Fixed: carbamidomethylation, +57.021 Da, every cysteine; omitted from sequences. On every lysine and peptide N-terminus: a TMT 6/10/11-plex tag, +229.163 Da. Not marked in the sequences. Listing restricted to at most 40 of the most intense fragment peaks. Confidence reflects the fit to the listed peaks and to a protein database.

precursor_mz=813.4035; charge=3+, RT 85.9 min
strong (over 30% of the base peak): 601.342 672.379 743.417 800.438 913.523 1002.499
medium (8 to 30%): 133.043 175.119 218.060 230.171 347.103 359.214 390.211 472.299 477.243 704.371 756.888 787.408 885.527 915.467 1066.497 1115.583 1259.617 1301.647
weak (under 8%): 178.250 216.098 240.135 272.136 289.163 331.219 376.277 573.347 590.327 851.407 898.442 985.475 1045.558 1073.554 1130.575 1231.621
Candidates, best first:
  ELEAAGLCGEISQM[Oxidation]NLSTNR (prob. 99%)
Chemical formula: C96[13C]4H169N28[15N]O37S2; Calculated monoisotopic mass: 2437.1780 Da; Precursor error: +4.4 ppm; Bonds covered: 18 of 19; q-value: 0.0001; From protein: dTDP-4-dehydrorhamnose 3,5-epimerase (Dhaf_4171, B8FTT7); Residues: 34-53; Precursor neutral mass: 2437.189 Da; Residues the ladder does not order: S12-Q13
Peak labels: y1 175.119 | y2 289.163 | y3 390.211 | y4 477.243 | y5 590.327 | y6 704.371 | y7 851.407 | y9 1066.497 | b1 359.214 | b2 472.299 | b3 601.342 | b4 672.379 | b5 743.417 | b6 800.438 | b7 913.523 | b8 1073.554 | b9 1130.575 | b10 1259.617 | y2-NH3 272.136 | y7-CH4SO 787.408 | y8-CH4SO 915.467 | y9-CH4SO 1002.499 | y10-CH4SO 1115.583 | y12-CH4SO 1301.647 | a1 331.219 | a3 573.347 | a7 885.527 | a8 1045.558 | a10 1231.621 | int SQ 216.098 | int CG 218.060 | int CGE 347.103 | C(cam) immonium 133.043 | cleaved tag 230.171

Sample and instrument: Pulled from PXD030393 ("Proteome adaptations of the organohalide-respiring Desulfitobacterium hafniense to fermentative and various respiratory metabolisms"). Organism(s): Desulfitobacterium hafniense DCB-2. Sample details: strain: DCB-2; material: cells; extract: OFF-Gel peptide fraction; fraction: 01. Enzymatic digestion was performed using trypsin. How were the spectra acquired? On Orbitrap Fusion Lumos, using HCD.